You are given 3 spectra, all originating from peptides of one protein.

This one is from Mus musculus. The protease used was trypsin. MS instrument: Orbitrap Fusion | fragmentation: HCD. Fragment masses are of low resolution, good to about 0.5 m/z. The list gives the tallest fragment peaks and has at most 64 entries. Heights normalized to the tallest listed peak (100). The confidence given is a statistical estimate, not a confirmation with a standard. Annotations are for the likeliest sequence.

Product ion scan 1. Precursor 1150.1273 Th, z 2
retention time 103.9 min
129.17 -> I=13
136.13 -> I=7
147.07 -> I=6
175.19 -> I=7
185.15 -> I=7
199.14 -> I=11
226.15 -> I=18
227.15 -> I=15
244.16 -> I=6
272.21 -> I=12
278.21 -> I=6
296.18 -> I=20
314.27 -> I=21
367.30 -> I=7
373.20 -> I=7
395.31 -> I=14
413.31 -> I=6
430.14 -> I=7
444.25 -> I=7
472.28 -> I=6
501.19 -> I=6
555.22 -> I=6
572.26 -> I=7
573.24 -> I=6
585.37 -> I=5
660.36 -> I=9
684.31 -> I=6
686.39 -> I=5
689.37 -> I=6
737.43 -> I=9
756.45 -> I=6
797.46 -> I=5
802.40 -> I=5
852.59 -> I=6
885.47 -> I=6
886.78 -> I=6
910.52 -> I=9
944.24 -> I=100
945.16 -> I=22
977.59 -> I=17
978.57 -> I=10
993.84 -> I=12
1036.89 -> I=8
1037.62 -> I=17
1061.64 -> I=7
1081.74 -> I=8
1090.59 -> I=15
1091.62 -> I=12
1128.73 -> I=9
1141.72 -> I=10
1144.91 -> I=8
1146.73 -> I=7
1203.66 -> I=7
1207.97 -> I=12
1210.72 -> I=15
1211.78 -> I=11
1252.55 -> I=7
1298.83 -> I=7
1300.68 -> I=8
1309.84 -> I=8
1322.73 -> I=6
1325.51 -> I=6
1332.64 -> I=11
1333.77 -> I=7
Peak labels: 175.19 (y1); 199.14 (a2); 227.15 (b2); 272.21 (y2); 296.18 (b3-H2O); 314.27 (b3); 373.20 (y3); 395.31 (b4-H2O); 413.31 (b4); 444.25 (y4); 555.22 (y5-H2O); 660.36 (y6); 737.43 (b7); 756.45 (y7-NH3); 852.59 (b8); 944.24 (y17^2+); 977.59 (y9); 978.57 (y9 M+1); 993.84 (y18^2+); 1090.59 (y10); 1091.62 (y10 M+1); 1203.66 (y11); 1322.73 (b12); 1332.64 (y12); 1333.77 (y12 M+1)
ID: ILSVPKVDDEILGFISEATPR
Conf.: 99%

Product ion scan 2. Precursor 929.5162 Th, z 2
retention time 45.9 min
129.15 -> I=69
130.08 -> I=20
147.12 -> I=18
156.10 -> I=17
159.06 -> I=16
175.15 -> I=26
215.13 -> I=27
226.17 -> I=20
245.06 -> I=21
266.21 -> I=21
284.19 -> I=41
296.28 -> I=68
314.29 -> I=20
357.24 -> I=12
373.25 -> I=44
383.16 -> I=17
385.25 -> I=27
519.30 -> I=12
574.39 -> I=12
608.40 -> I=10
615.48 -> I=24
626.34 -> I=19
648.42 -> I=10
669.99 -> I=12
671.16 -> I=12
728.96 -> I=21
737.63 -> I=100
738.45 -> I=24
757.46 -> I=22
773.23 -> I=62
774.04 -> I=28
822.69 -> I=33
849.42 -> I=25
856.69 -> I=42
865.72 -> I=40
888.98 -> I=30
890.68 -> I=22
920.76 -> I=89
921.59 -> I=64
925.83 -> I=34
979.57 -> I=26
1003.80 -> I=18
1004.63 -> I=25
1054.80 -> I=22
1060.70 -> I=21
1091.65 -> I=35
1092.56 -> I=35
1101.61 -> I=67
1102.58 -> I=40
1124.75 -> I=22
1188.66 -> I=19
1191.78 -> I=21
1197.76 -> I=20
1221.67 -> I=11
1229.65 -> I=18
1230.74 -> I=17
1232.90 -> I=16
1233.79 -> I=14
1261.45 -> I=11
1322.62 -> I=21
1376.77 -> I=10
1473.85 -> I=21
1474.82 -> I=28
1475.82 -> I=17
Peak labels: 129.15 (y1-H2O); 147.12 (y1); 215.13 (b2); 266.21 (y2-H2O); 284.19 (y2); 296.28 (b3-H2O); 314.29 (b3); 357.24 (a4); 383.16 (y3); 385.25 (b4); 615.48 (y12^2+); 626.34 (y6); 737.63 (y14^2+); 757.46 (b7); 773.23 (y15^2+ or y7); 822.69 (y16^2+); 856.69 (b17^2+); 920.76 (prec-H2O^2+); 1101.61 (y11); 1102.58 (y11 M+1); 1229.65 (y12); 1230.74 (y12 M+1); 1376.77 (y13); 1473.85 (y14); 1475.82 (b15)
ID: LTVAPFKGGTLFGGEVHK
Conf.: 99%

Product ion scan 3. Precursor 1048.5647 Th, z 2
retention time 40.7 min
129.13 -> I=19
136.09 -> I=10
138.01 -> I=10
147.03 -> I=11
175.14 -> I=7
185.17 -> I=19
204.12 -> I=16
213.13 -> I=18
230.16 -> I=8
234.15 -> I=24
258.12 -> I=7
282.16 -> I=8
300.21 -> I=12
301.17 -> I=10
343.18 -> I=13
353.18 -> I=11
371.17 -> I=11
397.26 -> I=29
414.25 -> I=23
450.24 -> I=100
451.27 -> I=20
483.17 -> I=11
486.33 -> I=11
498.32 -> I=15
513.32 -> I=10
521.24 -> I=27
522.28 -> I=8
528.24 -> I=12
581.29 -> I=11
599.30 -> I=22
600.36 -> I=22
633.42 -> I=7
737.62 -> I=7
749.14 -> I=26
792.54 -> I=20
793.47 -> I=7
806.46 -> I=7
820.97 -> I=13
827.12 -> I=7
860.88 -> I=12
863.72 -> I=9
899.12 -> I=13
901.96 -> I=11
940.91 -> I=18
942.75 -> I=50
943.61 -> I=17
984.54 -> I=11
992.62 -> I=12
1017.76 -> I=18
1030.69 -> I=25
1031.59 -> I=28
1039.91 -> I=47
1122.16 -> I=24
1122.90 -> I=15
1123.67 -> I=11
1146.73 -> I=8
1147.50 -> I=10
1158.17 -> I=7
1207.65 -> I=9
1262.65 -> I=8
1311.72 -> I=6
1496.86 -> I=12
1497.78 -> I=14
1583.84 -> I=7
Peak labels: 129.13 (y1-H2O); 136.09 (imm. Y); 147.03 (y1); 185.17 (a2); 213.13 (b2); 234.15 (y2); 282.16 (b3-H2O); 300.21 (b3); 343.18 (a4); 353.18 (b4-H2O); 371.17 (b4); 397.26 (y3); 414.25 (a5); 498.32 (y4); 513.32 (b6); 581.29 (y5-H2O); 599.30 (y5); 600.36 (b7); 749.14 (y13^2+); 792.54 (y14^2+); 863.72 (y16^2+); 899.12 (y17^2+); 942.75 (y18^2+); 992.62 (b11-H2O); 1039.91 (prec-H2O^2+); 1496.86 (y13); 1497.78 (b15); 1583.84 (y14)
ID: LVSAAASPSLIRETTTTYSK
Conf.: 99%

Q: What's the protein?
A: Lamina-associated polypeptide 2, isoforms alpha/zeta (Tmpo, Q61033).

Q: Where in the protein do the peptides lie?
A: LVSAAASPSLIRETTTTYSK (302-321), ILSVPKVDDEILGFISEATPR (529-549), LTVAPFKGGTLFGGEVHK (667-684).

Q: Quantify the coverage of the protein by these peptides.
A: Coverage = 59/693 residues = 9%.